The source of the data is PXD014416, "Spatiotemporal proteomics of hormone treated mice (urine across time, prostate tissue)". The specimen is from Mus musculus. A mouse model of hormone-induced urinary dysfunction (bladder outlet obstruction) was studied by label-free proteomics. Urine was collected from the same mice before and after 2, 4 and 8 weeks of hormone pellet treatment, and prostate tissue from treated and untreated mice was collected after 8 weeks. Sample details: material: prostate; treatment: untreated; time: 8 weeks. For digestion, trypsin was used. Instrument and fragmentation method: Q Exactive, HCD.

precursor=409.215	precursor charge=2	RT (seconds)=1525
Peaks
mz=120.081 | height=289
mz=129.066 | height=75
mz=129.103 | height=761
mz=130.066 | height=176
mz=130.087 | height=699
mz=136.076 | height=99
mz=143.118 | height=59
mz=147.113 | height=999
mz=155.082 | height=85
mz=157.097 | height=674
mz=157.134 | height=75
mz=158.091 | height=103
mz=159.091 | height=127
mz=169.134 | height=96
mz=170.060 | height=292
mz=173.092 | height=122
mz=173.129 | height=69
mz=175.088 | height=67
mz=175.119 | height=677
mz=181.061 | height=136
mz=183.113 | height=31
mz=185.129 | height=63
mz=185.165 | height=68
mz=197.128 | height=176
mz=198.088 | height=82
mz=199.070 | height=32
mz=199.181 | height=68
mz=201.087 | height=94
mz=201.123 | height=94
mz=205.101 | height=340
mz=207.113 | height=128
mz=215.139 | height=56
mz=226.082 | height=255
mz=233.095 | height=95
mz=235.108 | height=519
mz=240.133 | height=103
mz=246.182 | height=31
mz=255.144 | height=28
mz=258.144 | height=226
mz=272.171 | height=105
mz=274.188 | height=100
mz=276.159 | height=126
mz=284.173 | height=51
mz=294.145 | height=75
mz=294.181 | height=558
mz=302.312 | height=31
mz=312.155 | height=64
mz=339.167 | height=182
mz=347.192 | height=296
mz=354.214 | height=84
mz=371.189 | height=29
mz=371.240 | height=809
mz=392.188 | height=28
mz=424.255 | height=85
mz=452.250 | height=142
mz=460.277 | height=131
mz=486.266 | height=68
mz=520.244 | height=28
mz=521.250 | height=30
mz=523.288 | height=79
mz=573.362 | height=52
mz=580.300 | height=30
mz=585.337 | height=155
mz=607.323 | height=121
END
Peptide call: TMVDPVR (prob. 99%)
PTMs: none; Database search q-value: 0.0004; From protein: Surfeit locus protein 1 (Surf1, P09925); Protein's organism: Mus musculus
Identified fragments:
y1+	175.119
y2+	274.188
y3+	371.240
y4+	486.266
y5+	585.337
b2+	233.095
y1-NH3+	158.091
y3-NH3+	354.214
a2+	205.101
internal-VDP	312.155